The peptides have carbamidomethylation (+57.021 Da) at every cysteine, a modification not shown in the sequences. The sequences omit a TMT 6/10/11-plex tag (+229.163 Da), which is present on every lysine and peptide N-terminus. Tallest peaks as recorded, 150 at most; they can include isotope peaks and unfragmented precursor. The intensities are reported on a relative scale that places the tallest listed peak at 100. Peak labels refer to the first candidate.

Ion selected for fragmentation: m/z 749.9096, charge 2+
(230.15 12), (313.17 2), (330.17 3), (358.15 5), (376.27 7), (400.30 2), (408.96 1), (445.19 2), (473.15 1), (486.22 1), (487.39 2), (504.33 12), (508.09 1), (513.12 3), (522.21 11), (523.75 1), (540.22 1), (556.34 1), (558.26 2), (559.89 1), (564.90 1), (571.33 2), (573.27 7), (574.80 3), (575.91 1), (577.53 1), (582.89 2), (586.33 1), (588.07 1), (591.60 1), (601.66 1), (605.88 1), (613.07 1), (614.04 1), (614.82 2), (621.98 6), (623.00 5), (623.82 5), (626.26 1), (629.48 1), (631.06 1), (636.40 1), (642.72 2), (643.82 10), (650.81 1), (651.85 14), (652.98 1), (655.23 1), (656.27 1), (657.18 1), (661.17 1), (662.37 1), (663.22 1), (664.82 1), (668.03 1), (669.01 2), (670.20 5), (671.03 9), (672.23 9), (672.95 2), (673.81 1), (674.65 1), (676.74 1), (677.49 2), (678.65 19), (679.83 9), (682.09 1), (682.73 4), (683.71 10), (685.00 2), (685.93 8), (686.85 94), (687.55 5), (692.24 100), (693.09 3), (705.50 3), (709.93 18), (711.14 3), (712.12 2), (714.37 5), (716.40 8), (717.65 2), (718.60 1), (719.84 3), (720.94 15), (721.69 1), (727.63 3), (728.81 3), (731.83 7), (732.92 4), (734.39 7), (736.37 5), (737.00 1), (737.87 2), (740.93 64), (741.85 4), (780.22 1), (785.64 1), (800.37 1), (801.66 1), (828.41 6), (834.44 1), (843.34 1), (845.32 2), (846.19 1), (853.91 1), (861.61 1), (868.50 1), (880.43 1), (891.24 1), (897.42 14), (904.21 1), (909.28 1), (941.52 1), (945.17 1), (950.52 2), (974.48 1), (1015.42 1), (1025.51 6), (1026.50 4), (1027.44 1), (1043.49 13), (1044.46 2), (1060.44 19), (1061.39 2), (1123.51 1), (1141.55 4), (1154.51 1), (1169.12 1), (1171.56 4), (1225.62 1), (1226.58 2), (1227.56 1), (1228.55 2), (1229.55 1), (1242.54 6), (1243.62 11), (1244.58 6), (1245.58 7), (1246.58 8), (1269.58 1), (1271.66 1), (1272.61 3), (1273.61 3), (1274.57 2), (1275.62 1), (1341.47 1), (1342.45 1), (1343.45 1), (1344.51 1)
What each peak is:
mz,ion
330.17,a1
376.27,y1
445.19,b2
487.39,y2-NH3
504.33,y2
522.21,y7-H3PO4(2+)
573.27,y3-H3PO4
687.55,y4-H3PO4
714.37,b4
740.93,precursor-H2O(2+)
828.41,b5
897.42,b6-H3PO4
1025.51,b7-H3PO4
1026.50,b7-H3PO4+i
1043.49,y7-H3PO4
1044.46,y7-H3PO4+i
1141.55,y7
Top hit: QSIRNS[Phospho]QK (99%)
Elemental formula: C54[13C]8H110N17[15N]2O21P | Theoretical neutral mass: 1497.8070 Da | Precursor error: -1.6 ppm | Order taken from the database: I3-R4

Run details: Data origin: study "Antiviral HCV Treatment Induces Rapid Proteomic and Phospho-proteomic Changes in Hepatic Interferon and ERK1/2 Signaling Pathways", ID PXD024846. Organism: Homo sapiens. Sample details: material: liver biopsy; clinical group: chronic hepatitis C virus infection; treatment: before and after direct-acting antiviral therapy mixed in TMT plex. The spectra were recorded on Orbitrap Fusion. The fragment scans are low resolution (about ±0.5 m/z).